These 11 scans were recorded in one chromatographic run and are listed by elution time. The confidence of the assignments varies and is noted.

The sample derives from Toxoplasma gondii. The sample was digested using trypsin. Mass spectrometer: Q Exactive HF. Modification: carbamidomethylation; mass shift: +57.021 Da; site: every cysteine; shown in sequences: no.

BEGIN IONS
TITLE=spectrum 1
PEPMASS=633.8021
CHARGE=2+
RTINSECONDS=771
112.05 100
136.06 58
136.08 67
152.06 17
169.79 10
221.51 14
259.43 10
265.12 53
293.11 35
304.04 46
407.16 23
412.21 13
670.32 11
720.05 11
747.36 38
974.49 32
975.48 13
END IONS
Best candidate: YENLNTEQQK
ID confidence: 90%
Runners-up: n/a
Fragment ions:
- 136.08: Imm-Y
- 265.12: a2
- 293.11: b2
- 407.16: b3
- 747.36: y6
- 974.49: y8

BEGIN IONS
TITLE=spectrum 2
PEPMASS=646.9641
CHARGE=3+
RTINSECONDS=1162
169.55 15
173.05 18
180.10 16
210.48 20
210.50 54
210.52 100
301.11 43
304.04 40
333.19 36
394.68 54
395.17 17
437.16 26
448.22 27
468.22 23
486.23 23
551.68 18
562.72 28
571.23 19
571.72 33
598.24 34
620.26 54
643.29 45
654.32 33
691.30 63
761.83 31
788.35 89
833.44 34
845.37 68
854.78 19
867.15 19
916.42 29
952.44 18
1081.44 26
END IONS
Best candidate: SGGVGGAPAPGSGAAGPAGDDASR
ID confidence: 90%
Runners-up: n/a
Fragment ions:
- 173.05: GD internal
- 333.19: y3
- 394.68: y8^2
- 448.22: y4
- 468.22: b7-H2O
- 486.23: b7
- 620.26: y6
- 643.29: y15^2
- 654.32: b9
- 691.30: y7
- 788.35: y8
- 845.37: y9
- 916.42: y10
- 952.44: b13

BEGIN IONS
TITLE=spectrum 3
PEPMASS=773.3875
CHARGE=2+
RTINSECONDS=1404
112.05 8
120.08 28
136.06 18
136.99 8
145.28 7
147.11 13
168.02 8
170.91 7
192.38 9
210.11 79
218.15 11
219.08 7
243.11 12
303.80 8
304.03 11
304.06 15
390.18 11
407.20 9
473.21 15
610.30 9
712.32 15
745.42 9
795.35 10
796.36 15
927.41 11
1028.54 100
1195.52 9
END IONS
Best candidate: AGFGGQPGESNQVVAK
ID confidence: 90%
Runners-up: n/a
Fragment ions:
- 120.08: Imm-F
- 147.11: y1
- 218.15: y2
- 243.11: GGQ internal
- 390.18: b5
- 745.42: y7
- 1028.54: y10

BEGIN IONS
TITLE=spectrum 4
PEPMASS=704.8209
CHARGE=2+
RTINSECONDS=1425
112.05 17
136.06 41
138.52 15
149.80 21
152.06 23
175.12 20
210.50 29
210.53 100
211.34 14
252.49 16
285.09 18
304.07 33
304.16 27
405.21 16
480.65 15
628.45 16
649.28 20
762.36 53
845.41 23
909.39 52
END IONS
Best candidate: ASNNLM(ox)LDETER
ID confidence: 99%
Runners-up: n/a
Fragment ions:
- 175.12: y1
- 304.16: y2
- 405.21: y3
- 649.28: y5
- 762.36: y6
- 909.39: y7

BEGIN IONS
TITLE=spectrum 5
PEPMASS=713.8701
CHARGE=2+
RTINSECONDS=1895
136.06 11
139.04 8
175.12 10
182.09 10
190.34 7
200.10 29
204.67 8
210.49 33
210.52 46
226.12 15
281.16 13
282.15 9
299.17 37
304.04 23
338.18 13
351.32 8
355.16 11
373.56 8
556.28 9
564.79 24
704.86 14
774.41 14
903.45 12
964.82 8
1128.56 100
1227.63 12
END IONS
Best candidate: QAVPQESVADLNR
ID confidence: 90%
Runners-up: n/a
Fragment ions:
- 175.12: y1
- 182.09: b2-H2O
- 200.10: b2
- 226.12: PQ internal
- 281.16: b3-H2O
- 299.17: b3
- 355.16: PQE internal
- 556.28: y10-NH3^2
- 564.79: y10^2
- 704.86: precursor-H2O^2
- 774.41: y7
- 903.45: y8
- 1128.56: y10
- 1227.63: y11

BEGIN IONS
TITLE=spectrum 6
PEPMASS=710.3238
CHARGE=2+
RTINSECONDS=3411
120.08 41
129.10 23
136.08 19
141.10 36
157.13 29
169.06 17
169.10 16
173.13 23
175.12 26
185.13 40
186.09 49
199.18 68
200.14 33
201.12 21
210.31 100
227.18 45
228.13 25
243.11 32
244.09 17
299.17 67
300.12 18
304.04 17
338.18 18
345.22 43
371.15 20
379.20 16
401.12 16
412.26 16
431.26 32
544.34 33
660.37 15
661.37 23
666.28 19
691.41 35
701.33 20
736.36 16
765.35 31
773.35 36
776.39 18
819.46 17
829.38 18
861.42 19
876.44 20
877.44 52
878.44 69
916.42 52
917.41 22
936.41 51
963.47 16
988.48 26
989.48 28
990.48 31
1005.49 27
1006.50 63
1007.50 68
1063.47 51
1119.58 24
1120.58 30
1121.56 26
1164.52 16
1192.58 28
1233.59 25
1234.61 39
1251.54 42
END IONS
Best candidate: APSDIYSNYFDK
ID confidence: 90%
Runners-up: n/a
Fragment ions:
- 120.08: Imm-F
- 129.10: y1-H2O
- 136.08: Imm-Y
- 141.10: a2
- 169.10: b2
- 228.13: a3
- 371.15: b4
- 666.28: y11-NH3^2
- 701.33: precursor-H2O^2
- 773.35: y6
- 936.41: y7
- 1164.52: y9
- 1251.54: y10

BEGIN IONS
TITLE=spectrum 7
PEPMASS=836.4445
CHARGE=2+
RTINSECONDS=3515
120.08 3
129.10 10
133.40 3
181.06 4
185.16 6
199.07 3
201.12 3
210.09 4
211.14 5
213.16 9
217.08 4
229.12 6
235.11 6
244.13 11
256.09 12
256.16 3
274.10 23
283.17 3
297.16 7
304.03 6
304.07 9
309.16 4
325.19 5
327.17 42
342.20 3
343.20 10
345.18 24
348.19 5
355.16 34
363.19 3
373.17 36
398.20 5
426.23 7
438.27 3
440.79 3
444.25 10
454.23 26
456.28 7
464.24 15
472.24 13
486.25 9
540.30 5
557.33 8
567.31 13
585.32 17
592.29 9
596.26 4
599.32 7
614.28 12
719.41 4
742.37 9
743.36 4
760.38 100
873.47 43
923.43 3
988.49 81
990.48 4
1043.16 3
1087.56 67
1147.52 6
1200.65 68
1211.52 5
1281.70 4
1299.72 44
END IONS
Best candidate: ESGVVLVDLPAQTTDK
ID confidence: 99%
Runners-up: n/a
Fragment ions:
- 129.10: y1-H2O
- 185.16: VL-CO internal
- 199.07: b2-H2O
- 201.12: DL-CO internal
- 211.14: LP internal
- 213.16: VL internal
- 217.08: b2
- 229.12: DL internal
- 244.13: y2-H2O
- 256.09: b3-H2O
- 256.16: GVV internal
- 274.10: b3
- 297.16: PAQ internal
- 343.20: SGVV internal
- 345.18: y3-H2O
- 355.16: b4-H2O
- 363.19: y3
- 373.17: b4
- 398.20: PAQT internal
- 444.25: a5
- 454.23: b5-H2O
- 464.24: y4
- 472.24: b5
- 557.33: a6
- 567.31: b6-H2O
- 585.32: b6
- 592.29: y5
- 614.28: PAQTTD internal
- 719.41: y14-H2O^2
- 742.37: y7-H2O
- 743.36: y7-NH3
- 760.38: y7
- 873.47: y8
- 988.49: y9
- 1087.56: y10
- 1200.65: y11
- 1281.70: y12-H2O
- 1299.72: y12

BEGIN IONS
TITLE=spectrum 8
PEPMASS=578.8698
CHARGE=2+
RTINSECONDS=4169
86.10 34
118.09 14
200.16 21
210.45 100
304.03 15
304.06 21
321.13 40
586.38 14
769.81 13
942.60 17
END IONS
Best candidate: LTSLGVVGALVK
ID confidence: 60%
Runners-up: n/a
Fragment ions:
- 86.10: Imm-L/I
- 586.38: y6
- 942.60: y10

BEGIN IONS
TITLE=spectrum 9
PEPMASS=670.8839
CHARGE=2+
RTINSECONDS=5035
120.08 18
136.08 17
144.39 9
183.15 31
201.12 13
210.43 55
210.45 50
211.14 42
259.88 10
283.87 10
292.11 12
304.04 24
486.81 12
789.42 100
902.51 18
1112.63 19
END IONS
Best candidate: EVPLLPLQEFR
ID confidence: 90%
Runners-up: n/a
Fragment ions:
- 120.08: Imm-F
- 201.12: a2
- 789.42: y6
- 902.51: y7
- 1112.63: y9

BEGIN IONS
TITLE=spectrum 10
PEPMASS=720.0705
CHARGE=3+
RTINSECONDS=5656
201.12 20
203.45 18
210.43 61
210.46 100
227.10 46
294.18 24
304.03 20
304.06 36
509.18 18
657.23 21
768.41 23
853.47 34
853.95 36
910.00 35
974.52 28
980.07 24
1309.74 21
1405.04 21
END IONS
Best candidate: LPELGILLQDRPDGTFVFK
ID confidence: 90%
Runners-up: n/a
Fragment ions:
- 294.18: y2
- 768.41: y13^2
- 853.47: y15^2
- 910.00: y16^2
- 974.52: y17^2

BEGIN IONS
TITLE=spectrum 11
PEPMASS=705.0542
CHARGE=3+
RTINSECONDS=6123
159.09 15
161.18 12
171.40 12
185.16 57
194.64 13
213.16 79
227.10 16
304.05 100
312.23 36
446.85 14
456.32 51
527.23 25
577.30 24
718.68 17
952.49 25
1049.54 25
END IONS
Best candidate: LVVLPEWNINANMYPVLK
ID confidence: 60%
Runners-up: n/a
Fragment ions:
- 159.09: Imm-W
- 185.16: a2
- 213.16: b2
- 227.10: PE internal
- 312.23: b3
- 456.32: y4
- 527.23: PEWN internal
- 1049.54: y9